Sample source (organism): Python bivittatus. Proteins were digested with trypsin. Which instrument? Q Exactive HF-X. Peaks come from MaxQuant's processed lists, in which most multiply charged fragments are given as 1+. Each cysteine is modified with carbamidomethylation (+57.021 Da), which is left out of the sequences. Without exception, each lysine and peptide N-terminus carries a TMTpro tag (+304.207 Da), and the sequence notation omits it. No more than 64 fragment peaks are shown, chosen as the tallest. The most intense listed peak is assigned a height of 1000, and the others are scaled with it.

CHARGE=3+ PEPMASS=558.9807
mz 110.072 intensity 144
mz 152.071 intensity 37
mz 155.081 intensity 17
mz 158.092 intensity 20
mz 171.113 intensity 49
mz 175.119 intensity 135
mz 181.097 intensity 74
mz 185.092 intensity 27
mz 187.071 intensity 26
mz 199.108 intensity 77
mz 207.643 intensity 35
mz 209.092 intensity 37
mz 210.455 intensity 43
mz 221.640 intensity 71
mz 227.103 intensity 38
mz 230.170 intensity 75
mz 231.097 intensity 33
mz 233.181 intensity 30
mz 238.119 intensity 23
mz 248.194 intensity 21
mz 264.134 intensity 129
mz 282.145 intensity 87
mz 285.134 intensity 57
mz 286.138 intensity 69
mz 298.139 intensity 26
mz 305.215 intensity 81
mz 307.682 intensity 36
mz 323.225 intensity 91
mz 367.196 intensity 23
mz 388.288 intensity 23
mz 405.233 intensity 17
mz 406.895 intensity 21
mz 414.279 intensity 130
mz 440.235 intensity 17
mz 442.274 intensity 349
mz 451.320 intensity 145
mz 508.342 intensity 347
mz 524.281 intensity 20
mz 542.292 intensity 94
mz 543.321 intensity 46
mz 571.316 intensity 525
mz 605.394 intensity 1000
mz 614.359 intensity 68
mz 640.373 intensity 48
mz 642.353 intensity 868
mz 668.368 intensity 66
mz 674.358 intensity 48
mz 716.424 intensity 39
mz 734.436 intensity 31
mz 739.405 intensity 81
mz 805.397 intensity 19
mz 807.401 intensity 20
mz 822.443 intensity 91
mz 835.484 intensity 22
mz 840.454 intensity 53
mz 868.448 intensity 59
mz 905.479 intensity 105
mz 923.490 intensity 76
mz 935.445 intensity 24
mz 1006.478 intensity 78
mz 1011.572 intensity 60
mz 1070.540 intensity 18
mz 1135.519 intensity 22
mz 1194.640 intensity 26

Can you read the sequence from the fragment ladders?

The precursor appears at m/z 558.9807 with charge 3+; its neutral mass is 1673.920 Da.

y ions in order from the C-terminus, measured from water plus a proton (19.018):
y1 451.320: +432.302 = K(+304.21)
y2 508.342: +57.022 = G
y3 605.394: +97.052 = P
y4 734.436: +129.042 = E
y5 835.484: +101.048 = T
From the last y ion up to MH+: 839.44 = a gap that this step does not resolve

Reading the b ions from the N-terminus, with a proton (1.007) as the start:
b1 442.274: +441.267 = H with the terminal +304.21
b2 571.316: +129.042 = E
b3 642.353: +71.037 = A
b4 739.405: +97.052 = P
b5 840.454: +101.049 = T
b7 1070.540: +230.086 = a gap consistent with E + T
Delta mass, final b ion to full peptide (MH+ minus water): 586.38 = a gap that this step does not resolve

The match is HEAPTTEPGK (calculated mass 1673.923 Da).

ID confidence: firm
Fragment ions: 605.394 is y3, 642.353 is b3, 571.316 is b2, 442.274 is b1, 508.342 is y2, 451.320 is y1, 110.072 is Imm-H, 414.279 is a1, 822.443 is b5-H2O, 305.215 is whole tag, 739.405 is b4, 199.108 is int. PT, 923.490 is b6-H2O, 181.097 is int. PT-H2O, 221.640 is b1++, 614.359 is a3, 840.454 is b5, 171.113 is int. PT-CO, 543.321 is a2, 716.424 is y4-H2O, 227.103 is int. EP, 209.092 is int. EP-H2O, 231.097 is int. TE, 734.436 is y4, 298.139 is int. EAP, 835.484 is y5, 1070.540 is b7, 155.081 is int. PG